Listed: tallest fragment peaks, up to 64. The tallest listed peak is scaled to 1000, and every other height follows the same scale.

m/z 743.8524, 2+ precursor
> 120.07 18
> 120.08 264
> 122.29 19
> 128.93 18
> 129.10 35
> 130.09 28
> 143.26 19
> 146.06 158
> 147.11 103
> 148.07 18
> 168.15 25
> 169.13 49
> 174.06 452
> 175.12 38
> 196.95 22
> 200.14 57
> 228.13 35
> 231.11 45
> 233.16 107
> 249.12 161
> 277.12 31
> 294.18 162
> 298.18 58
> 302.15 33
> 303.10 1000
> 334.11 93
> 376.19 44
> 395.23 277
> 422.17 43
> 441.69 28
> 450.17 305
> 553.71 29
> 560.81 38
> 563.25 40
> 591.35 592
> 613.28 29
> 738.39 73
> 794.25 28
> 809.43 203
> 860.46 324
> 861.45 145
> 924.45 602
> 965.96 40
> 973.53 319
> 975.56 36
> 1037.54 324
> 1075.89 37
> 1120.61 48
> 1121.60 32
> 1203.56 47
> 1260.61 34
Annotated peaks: 120.08 [F immonium]; 129.10 [y1-H2O]; 130.09 [y1-NH3]; 146.06 [a1]; 147.11 [y1]; 174.06 [b1]; 231.11 [int TF-H2O]; 249.12 [int TF]; 277.12 [int EF]; 294.18 [y2]; 298.18 [int PVT]; 303.10 [b2]; 334.11 [int DAM[Oxidation]]; 376.19 [int FLD]; 395.23 [y3]; 422.17 [a3]; 450.17 [b3]; 563.25 [b4]; 591.35 [y5]; 738.39 [y6]; 809.43 [y7]; 860.46 [y8-CH4SO]; 924.45 [y8]; 973.53 [y9-CH4SO]; 1037.54 [y9]; 1120.61 [y10-CH4SO]
Best hit: [Acetyl]-MEFLDAM[Oxidation]PVTFK
Confidence in the match: secure, 99%
Runners-up: nothing close
PTMs: acetylation on the N-terminus and oxidation on M7; Theoretical neutral mass: 1485.6884 Da; Stretches of unproven order: P8-V9

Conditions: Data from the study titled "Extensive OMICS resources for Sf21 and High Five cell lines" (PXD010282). Species in the dataset: Spodoptera frugiperda and Trichoplusia ni. Sample details: strain: High Five; material: cells; extract: tryptic peptides, high pH reversed-phase prefractionated; method: MaxQuant Andromeda peak list, HCD FTMS. Peptides were generated by digestion with trypsin. The peak lists were processed by MaxQuant, which moves fragments of known charge to their 1+ m/z.